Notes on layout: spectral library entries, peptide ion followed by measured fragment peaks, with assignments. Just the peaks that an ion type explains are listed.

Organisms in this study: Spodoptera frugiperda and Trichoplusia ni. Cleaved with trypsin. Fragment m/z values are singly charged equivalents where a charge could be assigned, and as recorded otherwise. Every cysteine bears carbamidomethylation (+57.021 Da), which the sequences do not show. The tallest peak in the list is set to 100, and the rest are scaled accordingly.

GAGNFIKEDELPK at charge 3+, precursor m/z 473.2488
120.081 18 Imm-F
129.066 35 b2+
129.103 32 y1-H2O+
130.086 5 y1-NH3+
147.113 18 y1+
172.072 22 int. GN
226.155 16 y2-H2O+
243.134 7 int. EL
244.166 88 y2+
319.140 36 int. GNF
357.251 10 y3+
374.119 6 int. EDE
601.317 9 y5+
730.361 37 y6+
858.458 85 y7+
971.543 25 y8+
1118.610 21 y9+
1232.655 13 y10+
1272.653 13 y11-NH3+
1289.675 100 y11+
Confidence in the match: 99%

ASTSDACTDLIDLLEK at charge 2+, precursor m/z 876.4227
147.113 13 y1+
159.076 15 b2+
171.077 14 int. ST-H2O
189.087 11 int. ST
242.114 28 b3-H2O+
258.144 19 y2-H2O+
276.157 11 y2+
286.102 22 int. TSD-H2O
304.112 18 int. TSD
329.146 10 b4-H2O+
342.204 12 int. DLI
389.239 17 y3+
490.196 11 int. CTDL
502.325 26 y4+
617.353 57 y5+
730.436 19 y6+
843.523 23 y7+
958.540 23 y8+
1059.593 76 y9+
1219.626 100 y10+
1290.670 53 y11+
1405.692 45 y12+
1492.726 14 y13+
Confidence in the match: 99%

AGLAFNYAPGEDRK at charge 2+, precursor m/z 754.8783
120.081 9 Imm-F
219.112 3 int. AF
242.150 32 b3+
262.119 4 int. FN
285.194 8 a4+
303.215 10 y2+
313.188 13 b4+
333.156 4 int. AFN
418.240 4 y3+
557.274 4 b6-NH3+
684.340 8 y6-NH3+
701.359 100 y6+
737.365 3 b7+
772.393 61 y7+
935.458 52 y8+
1032.474 4 y9-NH3+
1049.504 72 y9+
1179.538 4 y10-NH3+
1196.574 54 y10+
1267.605 12 y11+
Confidence in the match: 99%